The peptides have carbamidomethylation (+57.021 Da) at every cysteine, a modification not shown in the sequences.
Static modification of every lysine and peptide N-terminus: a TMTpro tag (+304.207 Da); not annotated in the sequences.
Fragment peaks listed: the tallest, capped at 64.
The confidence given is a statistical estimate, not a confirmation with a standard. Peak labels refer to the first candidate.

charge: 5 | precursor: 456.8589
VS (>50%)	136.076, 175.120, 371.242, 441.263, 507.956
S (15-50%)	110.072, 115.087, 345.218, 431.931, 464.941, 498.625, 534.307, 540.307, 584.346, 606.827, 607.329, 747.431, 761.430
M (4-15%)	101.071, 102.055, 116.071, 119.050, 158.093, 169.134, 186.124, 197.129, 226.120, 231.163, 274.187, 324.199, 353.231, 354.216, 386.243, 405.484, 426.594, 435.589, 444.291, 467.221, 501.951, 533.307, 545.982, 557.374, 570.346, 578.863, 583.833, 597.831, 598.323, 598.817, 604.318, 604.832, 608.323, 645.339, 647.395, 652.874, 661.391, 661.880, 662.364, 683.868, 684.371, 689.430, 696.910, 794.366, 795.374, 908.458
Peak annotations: 136.076: Y immonium; 371.242: y3; 507.956: b10^3; 441.263: b8^3; 175.120: y1; 607.329: y15^3; 534.307: y4; 464.941: b9^3; 110.072: H immonium; 584.346: b7-NH3^2; 540.307: b11^3; 345.218: b3^2; 761.430: b10^2; 169.134: int PV-CO; 274.187: y2; 645.339: y5-NH3; 186.124: y3^2; 354.216: y3-NH3; 689.430: b3; 226.120: int PQ; 661.391: b8^2; 102.055: E immonium; 231.163: b1^2; 662.364: y5; 557.374: b2-NH3; 158.093: y1-NH3; 197.129: int PV; 696.910: b9^2; 652.874: b8-NH3^2; 101.071: Q immonium; 353.231: y3-H2O
Call: RLDERPIHAEPQYPVR
Match confidence: confident
Modifications: only the fixed ones; Molecular formula: C95[13C]7H163N29[15N]2O28; Theoretical neutral mass: 2279.2459 Da; Precursor mass error: +5.3 ppm; Matched intensity: 69%; Cleavages seen: 10 of 15; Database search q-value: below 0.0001; Source protein: Cadherin-2 (Cdh2, P15116); Location: 808-823; Species: Mus musculus; Observed mass: 2279.258 Da; Order taken from the database: L2-D3, E4-H8

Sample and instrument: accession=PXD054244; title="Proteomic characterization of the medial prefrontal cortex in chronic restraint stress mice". The sample was obtained from Mus musculus. The sample: material: medial prefrontal cortex. Proteolysis: trypsin. Data acquired on Orbitrap Fusion Lumos.